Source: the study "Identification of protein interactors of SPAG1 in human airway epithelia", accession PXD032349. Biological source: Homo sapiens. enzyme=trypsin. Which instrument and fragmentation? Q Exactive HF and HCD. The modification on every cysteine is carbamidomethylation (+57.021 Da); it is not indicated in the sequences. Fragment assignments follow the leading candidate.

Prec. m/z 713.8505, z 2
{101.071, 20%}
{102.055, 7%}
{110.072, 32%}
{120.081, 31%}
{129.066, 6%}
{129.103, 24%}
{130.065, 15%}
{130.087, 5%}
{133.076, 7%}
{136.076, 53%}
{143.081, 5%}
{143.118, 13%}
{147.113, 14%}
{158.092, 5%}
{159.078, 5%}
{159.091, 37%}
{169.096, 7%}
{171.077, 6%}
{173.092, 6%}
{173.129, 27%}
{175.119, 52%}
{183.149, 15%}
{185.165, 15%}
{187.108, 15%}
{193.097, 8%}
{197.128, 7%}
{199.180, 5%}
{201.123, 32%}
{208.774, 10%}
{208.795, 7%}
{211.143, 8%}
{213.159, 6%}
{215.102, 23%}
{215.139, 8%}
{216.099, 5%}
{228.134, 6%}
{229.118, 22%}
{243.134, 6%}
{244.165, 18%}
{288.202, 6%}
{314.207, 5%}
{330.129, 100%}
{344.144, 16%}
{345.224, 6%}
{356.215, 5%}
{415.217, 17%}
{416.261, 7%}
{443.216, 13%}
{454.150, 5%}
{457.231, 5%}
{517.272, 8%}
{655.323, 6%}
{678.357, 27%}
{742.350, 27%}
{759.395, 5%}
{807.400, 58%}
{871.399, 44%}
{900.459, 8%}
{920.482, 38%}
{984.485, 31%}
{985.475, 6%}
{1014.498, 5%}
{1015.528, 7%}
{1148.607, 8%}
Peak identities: 175.119 [y1], 288.202 [y2], 345.224 [y3], 655.323 [y5], 742.350 [y6], 871.399 [y7], 984.485 [y8], 215.102 [b2], 330.129 [b3], 443.216 [b4], 158.092 [y1-NH3], 678.357 [y6-CH4SO], 807.400 [y7-CH4SO], 920.482 [y8-CH4SO], 187.108 [a2], 415.217 [a4], 344.144 [int(DDL)], 356.215 [int(LLE)], 457.231 [int(DDLL)], 102.055 [immonium E], 136.076 [immonium Y]
What it could be:
- VDDLLESYM(+15.99)GIR (99%)
Modified residues: oxidation on M9; Monoisotopic mass: 1425.6810 Da; Precursor mass error: +3.8 ppm; Explained intensity: 53%; Cleavages seen: 9 of 11; Observed mass: 1425.686 Da; Stretches of unproven order: V1-D2, Y8-M9